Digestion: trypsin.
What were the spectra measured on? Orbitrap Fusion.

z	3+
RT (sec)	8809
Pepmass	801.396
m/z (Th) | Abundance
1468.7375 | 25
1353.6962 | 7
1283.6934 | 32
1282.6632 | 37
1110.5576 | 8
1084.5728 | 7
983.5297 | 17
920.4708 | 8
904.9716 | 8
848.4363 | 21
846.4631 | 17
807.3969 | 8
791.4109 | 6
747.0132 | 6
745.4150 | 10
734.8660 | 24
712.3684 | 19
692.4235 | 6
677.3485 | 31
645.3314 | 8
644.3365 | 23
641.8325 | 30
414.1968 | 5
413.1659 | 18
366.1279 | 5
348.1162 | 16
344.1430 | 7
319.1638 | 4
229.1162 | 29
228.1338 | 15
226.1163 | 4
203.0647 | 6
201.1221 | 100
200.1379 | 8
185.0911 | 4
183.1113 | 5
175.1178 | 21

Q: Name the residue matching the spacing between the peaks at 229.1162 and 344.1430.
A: Observed difference: 115.0268. Matching residue: aspartate (D). Residue mass: 115.0269.

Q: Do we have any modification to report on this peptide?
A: No, none.

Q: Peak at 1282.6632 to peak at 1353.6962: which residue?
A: Taking the difference yields 71.0330, in agreement with alanine (A), residue mass 71.0371.

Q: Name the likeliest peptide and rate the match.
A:
* DIDSYLNIDAPTTHTTQLIDR [99%]

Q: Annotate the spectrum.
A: {"201.12": "a2", "1282.66": "y11", "677.35": "y12^2", "641.83": "y11^2", "229.12": "b2", "1468.74": "y13", "734.87": "y13^2", "848.44": "y15^2", "175.12": "y1", "413.17": "b4-18", "983.53": "y8", "846.46": "y7", "348.12": "internal DSY-18", "228.13": "internal LN", "745.42": "y6", "904.97": "y16^2", "200.14": "internal LN-28", "344.14": "b3", "1353.70": "y12", "1084.57": "y9", "203.06": "internal DS", "791.41": "y14^2", "414.20": "internal NIDA", "366.13": "internal DSY"}

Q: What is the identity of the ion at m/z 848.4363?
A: The peak at m/z 848.4363 is assigned to y15^2, which represents the last 15 residues (NIDAPTTHTTQLIDR), charge 2+.